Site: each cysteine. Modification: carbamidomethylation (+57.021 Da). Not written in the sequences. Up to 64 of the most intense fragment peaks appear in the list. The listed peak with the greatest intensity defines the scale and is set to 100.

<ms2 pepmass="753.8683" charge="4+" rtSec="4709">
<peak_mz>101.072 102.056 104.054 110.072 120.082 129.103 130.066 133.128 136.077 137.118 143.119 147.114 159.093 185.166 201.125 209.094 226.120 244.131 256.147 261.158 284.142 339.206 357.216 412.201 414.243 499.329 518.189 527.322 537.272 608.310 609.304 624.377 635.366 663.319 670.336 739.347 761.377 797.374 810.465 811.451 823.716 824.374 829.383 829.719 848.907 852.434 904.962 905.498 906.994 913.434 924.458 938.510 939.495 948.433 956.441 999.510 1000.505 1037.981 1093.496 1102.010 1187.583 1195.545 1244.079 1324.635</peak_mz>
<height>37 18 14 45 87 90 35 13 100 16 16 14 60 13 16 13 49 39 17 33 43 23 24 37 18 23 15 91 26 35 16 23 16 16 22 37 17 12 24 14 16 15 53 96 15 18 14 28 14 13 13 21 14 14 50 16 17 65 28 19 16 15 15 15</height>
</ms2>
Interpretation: DKLGIPWQYSENEKHGMFLMAFENK
Estimated confidence: 99%
Other candidates: none found
Modifications: none; Precursor error: +4.3 ppm; Matched intensity: 77%; Bonds covered: 17 of 24; Source protein: Guanine nucleotide-binding protein subunit alpha-12 (GNA12, Q03113); Protein positions: 113-137; Protein's organism: Homo sapiens; Neutral mass: 3011.444 Da; Order taken from the database: D1-K2, S10-K14, G16-M17, F22-E23
Peak assignments:
101.07 imm Q
102.06 imm E
104.05 imm M
110.07 imm H
120.08 imm F
129.10 y1-H2O+
136.08 imm Y
147.11 y1+
159.09 imm W
226.12 b2-H2O+
244.13 b2+
256.15 internal PW-CO
261.16 y2+
284.14 internal PW
339.21 b3-H2O+
357.22 b3+
412.20 internal PWQ
414.24 b4+
499.33 a5+
527.32 b5+
537.27 y4+
608.31 y5+
609.30 b15+++
624.38 b6+
739.35 y6+
810.47 b7+
829.38 y20+++
829.72 y20+++ isotope
852.43 y7+
938.51 b8+
956.44 y16++
999.51 y8+
1000.51 y8+ isotope
1037.98 y17++
1093.50 y18-NH3++
1102.01 y18++
1187.58 y10+
1324.64 y11+

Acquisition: The sample was obtained from Homo sapiens. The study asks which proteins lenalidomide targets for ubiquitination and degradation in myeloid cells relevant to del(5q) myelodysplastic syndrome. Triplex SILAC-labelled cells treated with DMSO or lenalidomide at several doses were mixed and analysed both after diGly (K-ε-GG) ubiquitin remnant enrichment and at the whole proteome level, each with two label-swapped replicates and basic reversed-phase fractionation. Experimental condition: extract: whole proteome; method: triplex SILAC (light/medium/heavy), basic reversed-phase fractionation, Q Exactive; silac mix: light DMSO, medium lenalidomide 1 uM, heavy lenalidomide 10 uM; fraction: 23. Proteolysis: trypsin. The spectra were recorded with HCD fragmentation.